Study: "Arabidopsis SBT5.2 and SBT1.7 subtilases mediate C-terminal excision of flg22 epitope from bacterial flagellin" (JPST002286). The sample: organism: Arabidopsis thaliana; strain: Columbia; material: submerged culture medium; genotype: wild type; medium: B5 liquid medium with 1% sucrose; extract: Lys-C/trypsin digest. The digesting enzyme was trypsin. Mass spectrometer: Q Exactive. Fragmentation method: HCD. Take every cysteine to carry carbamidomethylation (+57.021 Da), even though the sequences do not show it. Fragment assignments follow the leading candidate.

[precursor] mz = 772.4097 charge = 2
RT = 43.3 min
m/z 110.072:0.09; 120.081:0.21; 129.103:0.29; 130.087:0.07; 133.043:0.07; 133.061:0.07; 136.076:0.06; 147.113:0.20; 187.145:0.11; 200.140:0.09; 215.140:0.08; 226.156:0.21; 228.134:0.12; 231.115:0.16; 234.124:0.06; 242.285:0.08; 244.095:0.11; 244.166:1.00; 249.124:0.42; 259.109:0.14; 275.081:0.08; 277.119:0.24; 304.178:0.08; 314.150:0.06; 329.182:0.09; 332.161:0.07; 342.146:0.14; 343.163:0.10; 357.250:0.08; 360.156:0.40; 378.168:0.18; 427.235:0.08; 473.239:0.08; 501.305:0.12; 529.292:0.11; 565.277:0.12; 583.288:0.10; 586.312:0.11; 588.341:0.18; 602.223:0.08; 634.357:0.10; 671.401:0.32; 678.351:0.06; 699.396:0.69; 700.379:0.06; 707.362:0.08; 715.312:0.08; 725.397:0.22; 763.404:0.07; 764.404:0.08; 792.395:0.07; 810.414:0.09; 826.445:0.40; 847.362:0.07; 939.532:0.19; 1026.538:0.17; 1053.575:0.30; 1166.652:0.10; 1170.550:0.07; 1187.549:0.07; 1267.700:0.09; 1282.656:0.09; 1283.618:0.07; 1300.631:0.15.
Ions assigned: 110.072 (imm. H), 120.081 (imm. F), 129.103 (y1-H2O), 130.087 (y1-NH3), 147.113 (y1), 187.145 (internal TL-CO), 200.140 (internal LN-CO), 215.140 (internal TL), 226.156 (y2-H2O), 228.134 (internal LN), 244.166 (y2), 249.124 (a2), 259.109 (b2-H2O), 277.119 (b2), 329.182 (internal TLN), 357.250 (y3), 360.156 (b3-H2O), 378.168 (b3), 473.239 (b4-H2O), 501.305 (y5), 588.341 (y6), 634.357 (y12++), 700.379 (b6-H2O), 725.397 (y7), 763.404 (prec-H2O++), 826.445 (y8), 939.532 (y9), 1053.575 (y10), 1166.652 (y11), 1170.550 (b11-NH3), 1267.700 (y12), 1282.656 (b12-H2O), 1283.618 (b12-NH3)
Match: EFTLNLTHSGSLPK
Estimated probability: 0.99
Theoretical neutral mass: 1542.8042 Da
Error: +0.4 ppm
Explained intensity: 63%
Bonds covered: 11 of 13
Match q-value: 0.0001
Residues whose order the peaks leave open: E1-F2, G10-S11
Likely co-fragmented peptide: RFPQGLPTECNLN, 2+, precursor 773.38. Ions: 133.061 (y1), 304.178 (b2), 529.292 (b4), 586.312 (b5), 699.396 (b6), 847.362 (y7), 1026.538 (b9)